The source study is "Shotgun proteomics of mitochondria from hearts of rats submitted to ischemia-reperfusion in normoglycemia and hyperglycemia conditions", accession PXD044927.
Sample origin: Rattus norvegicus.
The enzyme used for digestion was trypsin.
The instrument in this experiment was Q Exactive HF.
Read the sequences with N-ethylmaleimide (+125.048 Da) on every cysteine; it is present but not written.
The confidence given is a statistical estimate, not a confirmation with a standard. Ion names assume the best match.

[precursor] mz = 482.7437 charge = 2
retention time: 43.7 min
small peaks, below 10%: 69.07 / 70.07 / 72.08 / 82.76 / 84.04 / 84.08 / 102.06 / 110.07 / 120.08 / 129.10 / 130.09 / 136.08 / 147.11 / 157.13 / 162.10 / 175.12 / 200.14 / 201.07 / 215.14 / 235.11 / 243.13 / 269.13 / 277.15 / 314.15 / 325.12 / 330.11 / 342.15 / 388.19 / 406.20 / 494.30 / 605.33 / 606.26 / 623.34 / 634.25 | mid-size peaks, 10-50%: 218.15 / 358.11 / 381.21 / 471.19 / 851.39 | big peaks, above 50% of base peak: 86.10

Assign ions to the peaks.
mz,ion
147.11,y1 +K
218.15,y2 +A
381.21,y3 +Y
494.30,y4 +L
623.34,y5 +E
851.39,y6 +C
342.15,b2 +IC
471.19,b3 +E
129.10,y1-H2O
130.09,y1-NH3
200.14,y2-H2O
605.33,y5-H2O
314.15,a2
215.14,internal-EL-CO
235.11,internal-YA
243.13,internal-EL
277.15,internal-LY
330.11,internal-CE-CO
358.11,internal-CE
388.19,internal-ELY-H2O
406.20,internal-ELY
634.25,internal-CELY
84.04,Imm-E-H2O
84.08,Imm-K-NH3
86.10,Imm-L/I
102.06,Imm-E
136.08,Imm-Y

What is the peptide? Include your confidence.
1) ICELYAK, fairly confident, 95%

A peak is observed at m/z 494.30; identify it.
The ion at m/z 494.30 is y4, corresponding to the last 4 residues (LYAK), charge 1+.

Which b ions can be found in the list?
b2 and b3.

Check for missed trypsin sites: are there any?
Missed sites: 0.

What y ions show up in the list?
y1, y2, y3, y4, y5 and y6.